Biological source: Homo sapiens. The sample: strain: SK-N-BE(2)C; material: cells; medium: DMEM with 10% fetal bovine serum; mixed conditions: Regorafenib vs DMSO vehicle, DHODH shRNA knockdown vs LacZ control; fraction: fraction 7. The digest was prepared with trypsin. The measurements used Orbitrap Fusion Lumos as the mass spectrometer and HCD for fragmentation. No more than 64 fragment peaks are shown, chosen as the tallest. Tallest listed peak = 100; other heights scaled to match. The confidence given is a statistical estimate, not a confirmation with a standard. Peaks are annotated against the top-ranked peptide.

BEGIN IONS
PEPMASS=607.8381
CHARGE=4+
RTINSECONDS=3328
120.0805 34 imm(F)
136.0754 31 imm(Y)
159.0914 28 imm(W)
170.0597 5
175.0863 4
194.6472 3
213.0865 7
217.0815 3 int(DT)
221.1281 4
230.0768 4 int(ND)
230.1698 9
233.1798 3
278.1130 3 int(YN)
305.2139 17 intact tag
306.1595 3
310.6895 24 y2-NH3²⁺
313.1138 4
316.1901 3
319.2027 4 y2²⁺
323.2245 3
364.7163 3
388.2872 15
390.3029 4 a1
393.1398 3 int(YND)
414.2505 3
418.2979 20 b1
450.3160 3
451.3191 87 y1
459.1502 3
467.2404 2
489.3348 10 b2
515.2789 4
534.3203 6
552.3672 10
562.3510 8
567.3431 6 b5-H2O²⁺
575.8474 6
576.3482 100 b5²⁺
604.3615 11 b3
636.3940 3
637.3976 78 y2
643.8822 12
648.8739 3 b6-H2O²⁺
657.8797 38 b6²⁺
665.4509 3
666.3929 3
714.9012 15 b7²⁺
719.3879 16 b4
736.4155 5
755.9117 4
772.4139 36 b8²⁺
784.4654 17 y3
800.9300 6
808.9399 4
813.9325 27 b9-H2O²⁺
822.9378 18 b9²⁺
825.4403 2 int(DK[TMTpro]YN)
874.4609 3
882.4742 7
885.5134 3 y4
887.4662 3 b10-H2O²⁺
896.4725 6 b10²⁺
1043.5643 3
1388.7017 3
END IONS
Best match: [TMTpro]-IADDK[TMTpro]YNDTFWK[TMTpro] [almost certain, 99%]
Modifications: a TMTpro tag on the N-terminus, a TMTpro tag on K5 and a TMTpro tag on K12
Molecular formula: C94[13C]21H173N19[15N]6O31
Theoretical neutral mass: 2427.3256 Da
Mass error: -0.9 ppm
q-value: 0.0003
Protein's organism: Homo sapiens
Observed mass: 2427.323 Da